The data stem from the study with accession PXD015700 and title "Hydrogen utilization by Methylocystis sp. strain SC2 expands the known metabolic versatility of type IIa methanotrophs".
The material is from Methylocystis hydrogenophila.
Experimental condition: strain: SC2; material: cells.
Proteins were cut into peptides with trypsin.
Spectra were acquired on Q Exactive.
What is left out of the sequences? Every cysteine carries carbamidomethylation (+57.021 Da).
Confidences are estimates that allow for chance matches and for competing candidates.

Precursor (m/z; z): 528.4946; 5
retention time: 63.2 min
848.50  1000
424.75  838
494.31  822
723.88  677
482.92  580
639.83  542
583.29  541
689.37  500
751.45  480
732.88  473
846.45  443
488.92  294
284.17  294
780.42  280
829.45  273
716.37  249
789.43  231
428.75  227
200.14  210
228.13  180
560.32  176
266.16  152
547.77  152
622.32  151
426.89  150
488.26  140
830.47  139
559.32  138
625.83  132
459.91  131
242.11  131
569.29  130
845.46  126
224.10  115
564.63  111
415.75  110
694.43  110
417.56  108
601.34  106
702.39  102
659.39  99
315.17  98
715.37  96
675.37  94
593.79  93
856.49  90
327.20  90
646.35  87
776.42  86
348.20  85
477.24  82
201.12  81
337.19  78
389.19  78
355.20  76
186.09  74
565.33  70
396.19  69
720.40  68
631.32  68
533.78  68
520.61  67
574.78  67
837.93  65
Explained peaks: 284.17 is y_2 +HK, 494.31 is y_4 +PI, 694.43 is y_6 +SI, 751.45 is y_7 +G, 848.50 is y_8 +P, 424.75 is y_8^2+, 547.77 is b_10^2+, 583.29 is b_11^2+ +A, 389.19 is b_11^3+, 639.83 is b_12^2+ +L, 426.89 is b_12^3+, 689.37 is b_13^2+ +V, 459.91 is b_13^3+, 732.88 is b_14^2+ +S, 488.92 is b_14^3+, 789.43 is b_15^2+ +L, 846.45 is b_16^2+ +N, 564.63 is b_16^3+, 266.16 is y_2-H2O, 415.75 is y_8-H2O^2+, 559.32 is b_5-H2O, 574.78 is b_11-NH3^2+, 631.32 is b_12-NH3^2+, 723.88 is b_14-H2O^2+, 780.42 is b_15-H2O^2+, 837.93 is b_16-NH3^2+, 200.14 is LN-CO internal, 201.12 is SL internal, 224.10 is PGS-H2O internal, 228.13 is LN internal, 242.11 is PGS internal, 315.17 is SLN internal, 327.20 is LNV internal, 348.20 is PIH internal, 355.20 is PGSI internal
Leading candidate: KLTAYHEGGHALVSLNVPGSIPIHK, probability 99%
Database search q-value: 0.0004; Stretches of unproven order: K1-H10, S20-I21, P22-I23, H24-K25